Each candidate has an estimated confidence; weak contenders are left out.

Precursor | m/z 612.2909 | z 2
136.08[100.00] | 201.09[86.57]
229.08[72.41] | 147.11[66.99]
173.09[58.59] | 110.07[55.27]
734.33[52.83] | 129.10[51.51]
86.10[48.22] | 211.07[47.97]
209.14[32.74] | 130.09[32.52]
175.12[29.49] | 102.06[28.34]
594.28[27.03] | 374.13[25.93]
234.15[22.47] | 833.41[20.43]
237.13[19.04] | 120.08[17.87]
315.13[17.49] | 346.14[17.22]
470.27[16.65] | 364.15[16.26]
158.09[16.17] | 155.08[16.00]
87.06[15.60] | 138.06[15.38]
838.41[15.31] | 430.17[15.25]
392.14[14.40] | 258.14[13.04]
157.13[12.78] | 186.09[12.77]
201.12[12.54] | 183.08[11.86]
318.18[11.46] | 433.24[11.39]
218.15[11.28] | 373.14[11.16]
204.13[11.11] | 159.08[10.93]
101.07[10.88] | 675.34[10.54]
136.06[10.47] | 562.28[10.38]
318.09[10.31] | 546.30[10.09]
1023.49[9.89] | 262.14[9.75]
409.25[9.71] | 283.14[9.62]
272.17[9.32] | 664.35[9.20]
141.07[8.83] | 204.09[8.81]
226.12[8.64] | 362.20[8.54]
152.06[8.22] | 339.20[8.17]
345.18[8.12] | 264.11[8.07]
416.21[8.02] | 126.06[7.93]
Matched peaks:
147.11	y1 +K
409.25	y3 +YV
546.30	y4 +H
838.41	y6 +YE
1023.49	y8 +NA
201.09	b2 +AE
315.13	b3 +N
129.10	y1-H2O
130.09	y1-NH3
183.08	b2-H2O
173.09	a2
346.14	int AYE-H2O
364.15	int AYE
430.17	int YEH
87.06	immonium N
102.06	immonium E
110.07	immonium H
136.08	immonium Y
Ranked matches:
- AENAYEHYVK 99%
Formula: C55H78N14O18 | Calculated monoisotopic mass: 1222.5619 Da | Precursor mass error: +4.4 ppm | Share of listed intensity explained: 44% | Backbone bonds with an ion: 6 of 9 | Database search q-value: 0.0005 | Protein's organism: Caenorhabditis elegans

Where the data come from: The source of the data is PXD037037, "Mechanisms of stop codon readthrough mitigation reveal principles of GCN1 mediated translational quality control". The study's record names Caenorhabditis elegans and Homo sapiens. The peptides come from proteins digested with trypsin. Which instrument and fragmentation? Q Exactive HF and HCD.